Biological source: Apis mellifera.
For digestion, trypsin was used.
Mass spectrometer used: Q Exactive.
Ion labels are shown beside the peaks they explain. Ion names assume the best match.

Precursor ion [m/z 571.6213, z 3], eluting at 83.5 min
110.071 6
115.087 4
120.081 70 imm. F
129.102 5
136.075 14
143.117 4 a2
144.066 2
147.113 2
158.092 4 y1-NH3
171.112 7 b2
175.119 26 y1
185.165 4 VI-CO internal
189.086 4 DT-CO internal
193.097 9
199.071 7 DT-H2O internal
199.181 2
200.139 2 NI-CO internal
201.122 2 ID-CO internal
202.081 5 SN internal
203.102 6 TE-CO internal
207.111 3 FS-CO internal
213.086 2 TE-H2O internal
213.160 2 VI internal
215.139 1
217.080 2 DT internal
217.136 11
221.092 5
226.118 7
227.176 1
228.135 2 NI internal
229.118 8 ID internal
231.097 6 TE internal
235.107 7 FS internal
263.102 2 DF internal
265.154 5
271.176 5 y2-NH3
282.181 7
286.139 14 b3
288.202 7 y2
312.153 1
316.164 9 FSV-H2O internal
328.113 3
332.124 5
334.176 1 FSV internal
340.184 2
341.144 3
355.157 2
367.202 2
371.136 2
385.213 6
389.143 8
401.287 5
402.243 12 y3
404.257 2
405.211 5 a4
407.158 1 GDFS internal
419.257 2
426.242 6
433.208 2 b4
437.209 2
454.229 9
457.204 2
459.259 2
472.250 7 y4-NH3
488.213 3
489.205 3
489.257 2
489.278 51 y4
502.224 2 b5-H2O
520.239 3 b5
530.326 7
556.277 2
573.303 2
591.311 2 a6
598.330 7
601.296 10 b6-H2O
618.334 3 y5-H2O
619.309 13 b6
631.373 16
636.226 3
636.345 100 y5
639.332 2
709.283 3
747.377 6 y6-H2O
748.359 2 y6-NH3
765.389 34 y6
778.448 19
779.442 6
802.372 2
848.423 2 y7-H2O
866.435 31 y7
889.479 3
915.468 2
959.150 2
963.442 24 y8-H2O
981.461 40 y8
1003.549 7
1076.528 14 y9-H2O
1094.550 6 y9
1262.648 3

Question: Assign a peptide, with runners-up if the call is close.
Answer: LGDFSVIDTEFSNIR
Conf.: high, 99%

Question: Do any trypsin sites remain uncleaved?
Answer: It has none.

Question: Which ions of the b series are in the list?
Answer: b2, b3, b4, b5 and b6.

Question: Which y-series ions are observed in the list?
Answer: y1, y2, y3, y4, y5, y6, y7, y8 and y9.

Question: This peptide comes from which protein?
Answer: Alpha-crystallin B chain isoform X1 (LOC408875, A0A7M7R4W5), residues 14 to 28.